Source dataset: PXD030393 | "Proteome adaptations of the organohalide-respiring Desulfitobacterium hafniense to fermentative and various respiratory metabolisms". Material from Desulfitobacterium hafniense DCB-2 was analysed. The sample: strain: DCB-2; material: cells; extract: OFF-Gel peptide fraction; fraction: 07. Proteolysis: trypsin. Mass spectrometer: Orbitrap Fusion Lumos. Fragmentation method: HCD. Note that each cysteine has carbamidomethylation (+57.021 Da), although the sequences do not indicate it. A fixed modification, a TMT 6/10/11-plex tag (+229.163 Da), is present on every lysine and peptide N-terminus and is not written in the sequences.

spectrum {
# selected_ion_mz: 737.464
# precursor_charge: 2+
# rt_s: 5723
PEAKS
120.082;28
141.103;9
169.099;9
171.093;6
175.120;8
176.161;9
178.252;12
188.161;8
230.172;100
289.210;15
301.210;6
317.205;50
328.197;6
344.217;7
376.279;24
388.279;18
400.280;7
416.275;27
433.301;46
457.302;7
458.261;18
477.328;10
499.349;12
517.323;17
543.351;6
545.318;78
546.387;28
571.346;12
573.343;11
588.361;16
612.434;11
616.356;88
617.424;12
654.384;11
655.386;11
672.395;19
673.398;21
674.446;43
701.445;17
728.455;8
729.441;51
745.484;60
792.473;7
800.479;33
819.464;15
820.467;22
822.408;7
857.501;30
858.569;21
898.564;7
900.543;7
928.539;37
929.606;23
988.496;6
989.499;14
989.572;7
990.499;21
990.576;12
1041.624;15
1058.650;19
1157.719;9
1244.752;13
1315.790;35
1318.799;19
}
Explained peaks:
376.279	y1+
433.301	y2+
546.387	y3+
617.424	y4+
674.446	y5+
745.484	y6+
858.569	y7+
929.606	y8+
1058.650	y9+
1157.719	y10+
317.205	b1+
416.275	b2+
545.318	b3+
616.356	b4+
729.441	b5+
800.479	b6+
857.501	b7+
928.539	b8+
1041.624	b9+
289.210	a1+
388.279	a2+
517.323	a3+
588.361	a4+
701.445	a5+
900.543	a8+
728.455	prec-H2O++
230.172	cleaved tag
Putative IDs:
* SVEAIAGALGK (prob. 0.99)
Formula: C60[13C]8H118N14[15N]2O19; Backbone bonds with an ion: 10 of 10; Protein: Carbon monoxide dehydrogenase (Dhaf_0882, B8FX59); Protein positions: 407-417; Organism: Desulfitobacterium hafniense; Precursor neutral mass: 1472.913 Da